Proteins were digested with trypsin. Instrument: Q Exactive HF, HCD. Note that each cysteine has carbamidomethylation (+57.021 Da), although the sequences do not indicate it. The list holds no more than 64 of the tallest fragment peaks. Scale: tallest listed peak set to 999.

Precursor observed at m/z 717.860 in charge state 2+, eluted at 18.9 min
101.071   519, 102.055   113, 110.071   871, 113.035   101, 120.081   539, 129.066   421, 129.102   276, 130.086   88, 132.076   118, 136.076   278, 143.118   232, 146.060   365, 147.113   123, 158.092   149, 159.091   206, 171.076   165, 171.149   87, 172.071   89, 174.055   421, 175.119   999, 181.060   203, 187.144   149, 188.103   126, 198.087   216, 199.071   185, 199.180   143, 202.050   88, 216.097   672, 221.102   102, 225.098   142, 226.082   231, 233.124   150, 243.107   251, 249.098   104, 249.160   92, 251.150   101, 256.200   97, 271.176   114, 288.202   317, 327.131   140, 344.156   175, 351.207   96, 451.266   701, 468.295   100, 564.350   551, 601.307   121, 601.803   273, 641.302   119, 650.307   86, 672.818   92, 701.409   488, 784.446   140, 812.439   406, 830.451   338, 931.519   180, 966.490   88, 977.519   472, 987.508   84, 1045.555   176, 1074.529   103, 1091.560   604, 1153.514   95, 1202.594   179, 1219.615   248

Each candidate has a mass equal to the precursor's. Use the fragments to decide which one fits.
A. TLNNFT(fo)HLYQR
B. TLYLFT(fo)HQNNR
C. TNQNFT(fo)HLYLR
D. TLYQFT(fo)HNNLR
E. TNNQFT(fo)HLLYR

Pick C, TNQNFT(fo)HLYLR.

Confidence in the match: 90%
Fragment annotation: [(101.07, "imm. Q"), (110.07, "imm. H"), (120.08, "imm. F"), (136.08, "imm. Y"), (158.09, "y1-NH3"), (175.12, "y1"), (188.10, "a2"), (198.09, "b2-H2O"), (199.07, "b2-NH3"), (216.10, "b2"), (243.11, "int(NQ)"), (251.15, "int(HL)"), (271.18, "y2-NH3"), (288.20, "y2"), (327.13, "b3-NH3"), (344.16, "b3"), (351.21, "y5²⁺"), (451.27, "y3"), (564.35, "y4"), (601.31, "y9-H2O²⁺"), (601.80, "y9-NH3²⁺"), (701.41, "y5"), (812.44, "y6-H2O"), (830.45, "y6"), (977.52, "y7"), (1074.53, "y8-NH3"), (1091.56, "y8"), (1202.59, "y9-NH3"), (1219.62, "y9")]